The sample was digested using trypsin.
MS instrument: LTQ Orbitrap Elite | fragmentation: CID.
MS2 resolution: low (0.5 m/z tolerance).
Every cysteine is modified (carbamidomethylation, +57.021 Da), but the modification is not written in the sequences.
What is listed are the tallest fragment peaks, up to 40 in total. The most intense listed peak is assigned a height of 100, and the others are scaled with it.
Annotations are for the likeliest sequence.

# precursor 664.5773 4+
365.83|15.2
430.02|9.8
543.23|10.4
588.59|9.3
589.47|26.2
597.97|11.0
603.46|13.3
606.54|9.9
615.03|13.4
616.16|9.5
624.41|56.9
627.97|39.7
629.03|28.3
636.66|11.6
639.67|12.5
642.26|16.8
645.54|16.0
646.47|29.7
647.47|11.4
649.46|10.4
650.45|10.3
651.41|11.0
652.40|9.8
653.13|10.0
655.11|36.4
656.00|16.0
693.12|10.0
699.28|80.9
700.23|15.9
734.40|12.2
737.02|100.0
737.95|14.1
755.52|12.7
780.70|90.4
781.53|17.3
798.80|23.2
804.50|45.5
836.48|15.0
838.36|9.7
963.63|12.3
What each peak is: y7 2+ at 365.83, y12 2+ at 636.66, y16 3+ at 589.47, y17 3+ at 627.97, y19 3+ at 699.28, y20 3+ at 737.02, b12 2+ at 624.41, b18 2+ at 963.63, b6-H2O at 543.23, b7-H2O or y6-NH3 at 642.26, b13 2+ or y19-H2O 3+ at 693.12, y21 3+ or b22 3+ at 780.70, y22 3+ or b23 3+ at 804.50
Ranked matches:
1. SGTAMLVDDYGHHPTEVDATIKAAR (90%)
Formula: C113H179N33O39S
Calculated mass: 2654.2759 Da
Explained intensity: 56%
Backbone bonds with an ion: 7 of 24
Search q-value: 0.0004
Neutral mass: 2654.280 Da
Stretches of unproven order: S1-M5, V7-D8, Y10-H12, P14-D18, A19-R25